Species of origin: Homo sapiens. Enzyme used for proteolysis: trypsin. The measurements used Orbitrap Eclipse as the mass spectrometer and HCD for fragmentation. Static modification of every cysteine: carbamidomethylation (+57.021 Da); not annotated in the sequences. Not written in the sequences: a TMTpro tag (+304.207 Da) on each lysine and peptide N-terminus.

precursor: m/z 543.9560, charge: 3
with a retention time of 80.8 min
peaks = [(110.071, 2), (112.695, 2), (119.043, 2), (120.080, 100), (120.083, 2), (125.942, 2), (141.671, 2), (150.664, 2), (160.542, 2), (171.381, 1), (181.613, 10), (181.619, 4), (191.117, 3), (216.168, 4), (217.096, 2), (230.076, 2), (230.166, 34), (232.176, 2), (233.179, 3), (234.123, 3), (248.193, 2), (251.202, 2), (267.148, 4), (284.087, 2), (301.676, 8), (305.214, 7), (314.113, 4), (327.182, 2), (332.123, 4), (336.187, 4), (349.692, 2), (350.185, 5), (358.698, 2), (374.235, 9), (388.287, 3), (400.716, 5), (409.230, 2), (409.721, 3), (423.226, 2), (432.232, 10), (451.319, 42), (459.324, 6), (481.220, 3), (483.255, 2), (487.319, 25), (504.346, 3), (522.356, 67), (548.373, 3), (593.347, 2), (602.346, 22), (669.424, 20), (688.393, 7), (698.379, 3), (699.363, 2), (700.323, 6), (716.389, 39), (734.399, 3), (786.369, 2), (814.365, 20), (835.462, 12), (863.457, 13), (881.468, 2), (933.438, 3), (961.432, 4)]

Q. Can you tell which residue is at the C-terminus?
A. Lysine, K.

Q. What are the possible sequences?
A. S[+79.9663]LDNFFAK
Confidence: 0.99

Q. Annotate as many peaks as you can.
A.
| m/z | ion |
|---|---|
| 451.319 | y1 |
| 522.356 | y2 |
| 669.424 | y3 |
| 700.323 | b3 |
| 814.365 | b4 |
| 961.432 | b5 |
| 504.346 | y2-H2O |
| 487.319 | b2-H3PO4 |
| 602.346 | b3-H3PO4 |
| 716.389 | b4-H3PO4 |
| 863.457 | b5-H3PO4 |
| 786.369 | a4 |
| 933.438 | a5 |
| 230.076 | int(DN) |
| 120.080 | immonium F |
| 305.214 | cleaved tag |

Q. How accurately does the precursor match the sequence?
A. The m/z should be 543.9560 in theory, so the error is +0.1 ppm.

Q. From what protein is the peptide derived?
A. Protein CDV3 homolog (CDV3, Q9UKY7), residues 8 to 15.

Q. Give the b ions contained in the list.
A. b3, b4 and b5.

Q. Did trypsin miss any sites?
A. No missed sites.